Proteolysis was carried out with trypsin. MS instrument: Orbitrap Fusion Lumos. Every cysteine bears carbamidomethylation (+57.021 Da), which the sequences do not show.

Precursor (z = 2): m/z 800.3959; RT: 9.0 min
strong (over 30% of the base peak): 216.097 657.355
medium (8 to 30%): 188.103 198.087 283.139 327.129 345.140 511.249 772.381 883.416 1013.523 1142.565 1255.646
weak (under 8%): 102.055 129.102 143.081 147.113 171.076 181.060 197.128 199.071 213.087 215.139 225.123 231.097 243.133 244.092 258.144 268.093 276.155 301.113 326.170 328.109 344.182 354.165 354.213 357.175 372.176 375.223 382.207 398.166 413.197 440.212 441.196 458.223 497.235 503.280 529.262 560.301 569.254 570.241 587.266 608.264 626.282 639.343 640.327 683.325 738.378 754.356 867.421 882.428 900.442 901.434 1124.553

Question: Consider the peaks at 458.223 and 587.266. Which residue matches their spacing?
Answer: A difference of 129.043 is observed; it matches glutamate (E), residue mass 129.043.

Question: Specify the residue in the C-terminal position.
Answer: It is lysine (K).

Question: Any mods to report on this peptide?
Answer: No, none.

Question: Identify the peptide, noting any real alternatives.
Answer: NTELELQDPGQVEK (0.99)

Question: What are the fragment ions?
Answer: 147.11 -> y1 +K, 276.16 -> y2 +E, 375.22 -> y3 +V, 503.28 -> y4 +Q, 560.30 -> y5 +G, 657.36 -> y6 +P, 772.38 -> y7 +D, 900.44 -> y8 +Q, 1013.52 -> y9 +L, 1142.57 -> y10 +E, 1255.65 -> y11 +L, 216.10 -> b2 +NT, 345.14 -> b3 +E, 458.22 -> b4 +L, 587.27 -> b5 +E, 129.10 -> y1-H2O, 258.14 -> y2-H2O, 639.34 -> y6-H2O, 640.33 -> y6-NH3, 882.43 -> y8-H2O, 883.42 -> y8-NH3, 1124.55 -> y10-H2O, 198.09 -> b2-H2O, 199.07 -> b2-NH3, 327.13 -> b3-H2O, 328.11 -> b3-NH3, 440.21 -> b4-H2O, 441.20 -> b4-NH3, 569.25 -> b5-H2O, 570.24 -> b5-NH3, 683.33 -> b6-NH3, 188.10 -> a2, 213.09 -> internal-DP, 215.14 -> internal-EL-CO, 225.12 -> internal-EL-H2O, 231.10 -> internal-TE, 243.13 -> internal-EL, 244.09 -> internal-QD, 283.14 -> internal-PGQ, 326.17 -> internal-TEL-H2O, 344.18 -> internal-TEL, 354.17 -> internal-ELE-H2O, 357.18 -> internal-LQD, 372.18 -> internal-ELE, 382.21 -> internal-PGQV, 398.17 -> internal-QDPG, 511.25 -> internal-PGQVE, 102.06 -> immonium E

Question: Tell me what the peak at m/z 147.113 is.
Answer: The peak at m/z 147.113 is the ion y1, which here means the last residue (K), charge 1+.

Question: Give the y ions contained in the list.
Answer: y1, y2, y3, y4, y5, y6, y7, y8, y9, y10 and y11.

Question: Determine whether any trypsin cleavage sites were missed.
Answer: None were missed.

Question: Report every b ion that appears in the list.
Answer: b2, b3, b4 and b5.